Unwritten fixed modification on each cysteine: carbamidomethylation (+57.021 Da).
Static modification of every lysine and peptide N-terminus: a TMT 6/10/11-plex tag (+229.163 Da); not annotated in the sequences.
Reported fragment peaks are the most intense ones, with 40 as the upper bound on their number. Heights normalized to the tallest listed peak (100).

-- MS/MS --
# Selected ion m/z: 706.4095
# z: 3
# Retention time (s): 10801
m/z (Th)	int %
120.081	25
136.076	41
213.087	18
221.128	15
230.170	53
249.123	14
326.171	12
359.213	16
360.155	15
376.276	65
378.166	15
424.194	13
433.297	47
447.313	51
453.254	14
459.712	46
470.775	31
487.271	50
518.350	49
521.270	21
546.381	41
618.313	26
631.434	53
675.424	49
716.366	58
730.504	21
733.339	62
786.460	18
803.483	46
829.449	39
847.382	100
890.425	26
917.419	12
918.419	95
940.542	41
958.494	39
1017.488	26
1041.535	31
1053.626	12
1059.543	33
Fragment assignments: {"y1 +K": 376.276, "y2 +A": 447.313, "y3 +A": 518.350, "y4 +L": 631.434, "y5 +V": 730.504, "b4": 716.366, "b5 +I": 829.449, "b6 +Q(deam)": 958.494, "b7 +T": 1059.543, "b7-H2O": 1041.535, "cleaved tag": 230.170}
Match: VEEEIQ(deam)TLSQVLAAK (prob. 98%)
Molecular formula: C88[13C]8H163N19[15N]2O31
Intensity explained: 34%
Bonds covered: 9 of 14
Protein match: Tumor protein D52 (TPD52, P55327)
Location: 86-100
Measured neutral mass: 2116.207 Da

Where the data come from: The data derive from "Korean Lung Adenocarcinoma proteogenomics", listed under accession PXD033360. Taxon: Homo sapiens. Sample details: material: lung tissue; clinical group: never-smoker lung adenocarcinoma without EGFR or ALK alteration; extract: tryptic peptides, high-pH reversed-phase fraction, global proteome; fraction: 15. Protein digestion was performed with trypsin. Which instrument and fragmentation? Q Exactive and HCD.